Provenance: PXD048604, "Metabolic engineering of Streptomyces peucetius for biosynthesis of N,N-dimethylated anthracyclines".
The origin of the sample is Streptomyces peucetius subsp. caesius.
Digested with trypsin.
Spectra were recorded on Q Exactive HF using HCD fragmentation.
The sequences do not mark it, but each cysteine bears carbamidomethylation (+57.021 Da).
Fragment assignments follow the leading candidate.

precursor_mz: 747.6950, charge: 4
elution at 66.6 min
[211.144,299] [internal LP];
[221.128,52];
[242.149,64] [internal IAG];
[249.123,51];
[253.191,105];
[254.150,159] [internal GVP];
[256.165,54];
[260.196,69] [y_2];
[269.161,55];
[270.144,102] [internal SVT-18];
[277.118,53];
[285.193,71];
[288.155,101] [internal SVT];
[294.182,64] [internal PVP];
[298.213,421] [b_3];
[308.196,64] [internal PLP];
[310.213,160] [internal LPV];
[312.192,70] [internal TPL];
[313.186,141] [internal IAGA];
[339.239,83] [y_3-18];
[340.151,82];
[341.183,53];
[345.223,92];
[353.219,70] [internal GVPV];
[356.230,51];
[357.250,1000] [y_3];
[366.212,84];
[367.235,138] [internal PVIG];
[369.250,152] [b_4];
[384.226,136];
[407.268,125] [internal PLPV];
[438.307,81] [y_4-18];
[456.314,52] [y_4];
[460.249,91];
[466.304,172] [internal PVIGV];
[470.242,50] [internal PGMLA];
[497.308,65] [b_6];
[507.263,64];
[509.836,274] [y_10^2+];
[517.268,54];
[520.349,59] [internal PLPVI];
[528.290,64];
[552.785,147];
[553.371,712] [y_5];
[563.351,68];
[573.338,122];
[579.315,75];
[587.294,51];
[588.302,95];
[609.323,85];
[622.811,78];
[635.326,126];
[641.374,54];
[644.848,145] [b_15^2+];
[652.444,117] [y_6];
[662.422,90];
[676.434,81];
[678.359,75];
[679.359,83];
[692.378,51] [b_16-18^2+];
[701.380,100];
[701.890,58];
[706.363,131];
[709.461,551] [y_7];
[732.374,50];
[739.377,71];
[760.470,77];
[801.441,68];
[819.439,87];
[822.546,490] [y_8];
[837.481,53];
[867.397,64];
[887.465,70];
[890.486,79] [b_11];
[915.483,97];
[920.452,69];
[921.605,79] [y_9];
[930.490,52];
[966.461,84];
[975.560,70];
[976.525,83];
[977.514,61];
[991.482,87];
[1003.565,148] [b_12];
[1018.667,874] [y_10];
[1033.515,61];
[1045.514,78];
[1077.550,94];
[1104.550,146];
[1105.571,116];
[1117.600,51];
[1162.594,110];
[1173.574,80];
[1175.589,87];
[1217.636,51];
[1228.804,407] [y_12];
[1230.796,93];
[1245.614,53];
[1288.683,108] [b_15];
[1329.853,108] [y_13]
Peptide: AIIAGAGGAAHLPGMLASVTPLPVIGVPVPLK
P(correct): 0.99
Elemental formula: C139H235N35O35S | Monoisotopic mass: 2986.7406 Da | Share of listed intensity explained: 62% | Backbone bonds with an ion: 17 of 31 | From protein: N5-carboxyaminoimidazole ribonucleotide mutase (purE, A0ABY6I6W6) | Protein positions: 60-91 | Neutral mass: 2986.751 Da